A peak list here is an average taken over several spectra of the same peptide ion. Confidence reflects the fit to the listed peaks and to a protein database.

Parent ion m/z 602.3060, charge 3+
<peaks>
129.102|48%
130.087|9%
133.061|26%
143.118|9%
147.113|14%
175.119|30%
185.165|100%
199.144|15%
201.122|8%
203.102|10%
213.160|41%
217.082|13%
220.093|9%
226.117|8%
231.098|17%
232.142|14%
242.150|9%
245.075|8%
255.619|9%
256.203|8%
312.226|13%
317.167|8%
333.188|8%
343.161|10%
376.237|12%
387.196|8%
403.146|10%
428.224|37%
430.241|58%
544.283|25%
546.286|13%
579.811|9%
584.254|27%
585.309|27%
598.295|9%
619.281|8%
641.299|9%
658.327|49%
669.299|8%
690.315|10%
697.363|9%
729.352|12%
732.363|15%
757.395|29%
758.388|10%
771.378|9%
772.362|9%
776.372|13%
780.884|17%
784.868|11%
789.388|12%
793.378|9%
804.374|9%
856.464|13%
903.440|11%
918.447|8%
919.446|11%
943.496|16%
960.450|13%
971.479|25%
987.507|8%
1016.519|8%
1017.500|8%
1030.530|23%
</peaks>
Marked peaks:
175.12: y1 +R
232.14: y2 +G
333.19: y3 +T
430.24: y4 +P
544.28: y5 +N
658.33: y6 +N
757.40: y7 +V
856.46: y8 +V
943.50: y9 +S
1030.53: y10 +S
579.81: y11 2+ +K
780.88: y15 2+
641.30: y6-NH3
403.15: internal-TEGD
758.39: y7 13C
Proposed peptides:
1) IV[Dioxidation]TEGDKSSVVNNPTGR	0.99
Mods: dioxidation on V2
Theoretical neutral mass: 1803.8963 Da
Share of listed intensity explained: 30%
Bond coverage: 12 of 16
Protein match: Stationary-phase-induced ribosome-associated protein (sra, P68191)
Position in protein: 23-39
Species: Escherichia coli
Order not shown by the fragments: I1-V2, T3-D6

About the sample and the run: Species sampled: Escherichia coli. The experiment used HCD for fragmentation.